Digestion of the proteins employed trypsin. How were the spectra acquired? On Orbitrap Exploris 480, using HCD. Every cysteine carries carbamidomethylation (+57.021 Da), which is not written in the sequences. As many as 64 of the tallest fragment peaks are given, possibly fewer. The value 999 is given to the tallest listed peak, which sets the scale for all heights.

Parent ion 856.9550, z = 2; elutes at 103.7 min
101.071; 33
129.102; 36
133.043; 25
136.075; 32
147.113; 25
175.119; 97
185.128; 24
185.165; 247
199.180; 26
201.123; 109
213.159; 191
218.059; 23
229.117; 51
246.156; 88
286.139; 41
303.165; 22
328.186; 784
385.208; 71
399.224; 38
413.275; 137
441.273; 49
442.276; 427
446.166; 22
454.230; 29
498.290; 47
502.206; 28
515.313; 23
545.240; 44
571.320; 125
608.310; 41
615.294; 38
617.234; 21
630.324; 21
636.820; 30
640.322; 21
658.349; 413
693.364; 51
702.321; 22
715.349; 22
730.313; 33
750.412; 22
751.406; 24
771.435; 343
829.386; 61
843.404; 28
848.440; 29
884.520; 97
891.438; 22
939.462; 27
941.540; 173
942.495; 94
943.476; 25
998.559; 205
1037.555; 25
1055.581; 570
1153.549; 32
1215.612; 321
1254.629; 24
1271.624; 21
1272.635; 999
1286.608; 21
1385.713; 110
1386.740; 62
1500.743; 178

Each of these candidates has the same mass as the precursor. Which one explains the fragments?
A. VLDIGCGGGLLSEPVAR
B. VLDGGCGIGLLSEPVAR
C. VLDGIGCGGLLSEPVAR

A (VLDIGCGGGLLSEPVAR). The b and y ions that match come to 24 for A, 16 for B and 21 for C.

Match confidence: high, 99%
Interpreted peaks:
1272.635,y13
328.186,b3
1055.581,y11
442.276,y4
658.349,y6
771.435,y7
1215.612,y12
185.165,a2
998.559,y10
213.159,b2
1500.743,y15
941.540,y9
413.275,a4
571.320,y5
1385.713,y14
201.123,internal-LS
884.520,y8
175.119,y1
246.156,y2
829.386,b9
229.117,internal-LD
693.364,y14++
441.273,b4
498.290,b5
608.310,y12++
286.139,internal-DIG
399.224,internal-LDIG
636.820,y13++
848.440,prec-NH3++
133.043,C(cam) immonium
1254.629,y13-H2O
218.059,internal-GC
446.166,internal-DIGC
715.349,b7
1271.624,b13